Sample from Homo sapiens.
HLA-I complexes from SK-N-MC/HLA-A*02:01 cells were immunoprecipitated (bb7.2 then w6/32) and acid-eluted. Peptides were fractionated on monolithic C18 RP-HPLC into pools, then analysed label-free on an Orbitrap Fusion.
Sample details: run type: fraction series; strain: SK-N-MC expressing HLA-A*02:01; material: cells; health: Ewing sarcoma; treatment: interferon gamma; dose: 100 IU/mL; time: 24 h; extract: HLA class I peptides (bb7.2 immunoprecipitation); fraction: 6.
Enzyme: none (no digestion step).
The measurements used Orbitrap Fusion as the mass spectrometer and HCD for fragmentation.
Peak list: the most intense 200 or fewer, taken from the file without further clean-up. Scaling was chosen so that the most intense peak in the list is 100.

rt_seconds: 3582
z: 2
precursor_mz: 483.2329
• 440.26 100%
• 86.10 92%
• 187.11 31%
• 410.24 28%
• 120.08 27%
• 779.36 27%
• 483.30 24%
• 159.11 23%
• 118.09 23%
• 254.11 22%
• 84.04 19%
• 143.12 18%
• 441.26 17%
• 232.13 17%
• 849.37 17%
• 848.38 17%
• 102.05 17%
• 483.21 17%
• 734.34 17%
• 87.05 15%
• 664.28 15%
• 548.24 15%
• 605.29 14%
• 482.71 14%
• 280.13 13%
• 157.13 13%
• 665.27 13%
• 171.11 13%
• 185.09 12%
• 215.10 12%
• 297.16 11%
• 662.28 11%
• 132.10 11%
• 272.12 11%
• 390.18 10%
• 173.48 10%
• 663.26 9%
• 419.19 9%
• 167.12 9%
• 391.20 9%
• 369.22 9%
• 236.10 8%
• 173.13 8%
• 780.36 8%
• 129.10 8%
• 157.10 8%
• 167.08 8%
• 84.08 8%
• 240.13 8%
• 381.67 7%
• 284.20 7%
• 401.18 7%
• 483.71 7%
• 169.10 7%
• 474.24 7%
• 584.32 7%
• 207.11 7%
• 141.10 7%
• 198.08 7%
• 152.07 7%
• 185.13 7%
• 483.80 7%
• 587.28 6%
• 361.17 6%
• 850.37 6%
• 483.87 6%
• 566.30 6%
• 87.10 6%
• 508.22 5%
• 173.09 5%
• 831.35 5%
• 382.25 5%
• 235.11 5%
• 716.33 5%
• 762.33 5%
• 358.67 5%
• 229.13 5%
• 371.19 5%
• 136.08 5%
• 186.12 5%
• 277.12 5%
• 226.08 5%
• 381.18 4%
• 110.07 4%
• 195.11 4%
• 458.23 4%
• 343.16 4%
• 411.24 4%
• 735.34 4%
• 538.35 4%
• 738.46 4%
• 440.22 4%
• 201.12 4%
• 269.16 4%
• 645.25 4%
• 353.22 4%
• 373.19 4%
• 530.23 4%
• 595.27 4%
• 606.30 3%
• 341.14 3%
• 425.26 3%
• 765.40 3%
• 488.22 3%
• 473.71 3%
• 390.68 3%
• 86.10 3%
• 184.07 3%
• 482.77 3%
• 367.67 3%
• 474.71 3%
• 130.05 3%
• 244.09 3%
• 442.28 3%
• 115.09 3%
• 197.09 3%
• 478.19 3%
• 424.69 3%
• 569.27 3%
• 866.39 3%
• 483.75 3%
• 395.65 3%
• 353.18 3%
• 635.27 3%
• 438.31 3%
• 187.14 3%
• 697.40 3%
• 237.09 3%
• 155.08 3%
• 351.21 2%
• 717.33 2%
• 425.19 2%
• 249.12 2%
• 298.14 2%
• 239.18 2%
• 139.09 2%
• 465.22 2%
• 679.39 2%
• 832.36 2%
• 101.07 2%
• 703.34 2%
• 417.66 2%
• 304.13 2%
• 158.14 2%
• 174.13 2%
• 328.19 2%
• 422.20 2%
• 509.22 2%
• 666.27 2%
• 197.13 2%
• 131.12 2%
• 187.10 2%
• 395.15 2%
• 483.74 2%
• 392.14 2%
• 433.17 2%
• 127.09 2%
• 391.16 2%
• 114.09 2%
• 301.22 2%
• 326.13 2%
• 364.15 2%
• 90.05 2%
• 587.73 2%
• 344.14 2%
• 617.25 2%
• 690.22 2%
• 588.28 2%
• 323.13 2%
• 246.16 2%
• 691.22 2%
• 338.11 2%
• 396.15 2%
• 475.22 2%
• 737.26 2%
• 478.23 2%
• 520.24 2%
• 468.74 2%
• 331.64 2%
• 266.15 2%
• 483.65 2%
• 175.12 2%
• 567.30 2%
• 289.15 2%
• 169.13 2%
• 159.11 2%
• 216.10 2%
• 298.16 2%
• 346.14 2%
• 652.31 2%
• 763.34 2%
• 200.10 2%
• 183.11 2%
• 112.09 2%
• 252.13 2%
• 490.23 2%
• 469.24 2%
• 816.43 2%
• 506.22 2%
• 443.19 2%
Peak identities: 118.09 (y_1 +V) | 232.13 (y_2 +N) | 361.17 (y_3 +E) | 595.27 (y_5 +SF) | 779.36 (y_7 +PS) | 866.39 (y_8 +S) | 187.11 (b_2 +VS) | 371.19 (b_4 +PS) | 458.23 (b_5 +S) | 605.29 (b_6 +F) | 734.34 (b_7 +E) | 848.38 (b_8 +N) | 215.10 (y_2-NH3) | 343.16 (y_3-H2O) | 344.14 (y_3-NH3) | 490.23 (y_4-H2O) | 762.33 (y_7-NH3) | 849.37 (y_8-NH3) | 169.10 (b_2-H2O) | 266.15 (b_3-H2O) | 353.18 (b_4-H2O) | 440.22 (b_5-H2O) | 587.28 (b_6-H2O) | 716.33 (b_7-H2O) | 831.35 (b_8-NH3) | 159.11 (a_2) | 254.11 (int. SPS-H2O) | 272.12 (int. SPS) | 346.14 (int. SFE-H2O) | 364.15 (int. SFE) | 391.16 (int. FEN) | 419.19 (int. PSSF) | 478.19 (int. SFEN) | 548.24 (int. PSSFE) | 662.28 (int. PSSFEN) | 84.04 (imm(E-H2O)) | 87.05 (imm(N)) | 102.05 (imm(E)) | 120.08 (imm(F)) | 588.28 (b_6-H2O 13C) | 606.30 (b_6 13C) | 717.33 (b_7-H2O 13C) | 735.34 (b_7 13C) | 763.34 (y_7-NH3 13C) | 780.36 (y_7 13C) | 832.36 (b_8-NH3 13C) | 850.37 (y_8-NH3 13C)
Potential peptides:
1) VSPSSFENV, 99%
PTMs: none
Error: +1.1 ppm
Backbone bonds with an ion: 7 of 8
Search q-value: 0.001
Protein match: Cell division control protein 42 homolog (CDC42, P60953)
Protein positions: 85-93
Species: Homo sapiens
Neutral mass: 964.451 Da
Order taken from the database: P3-S4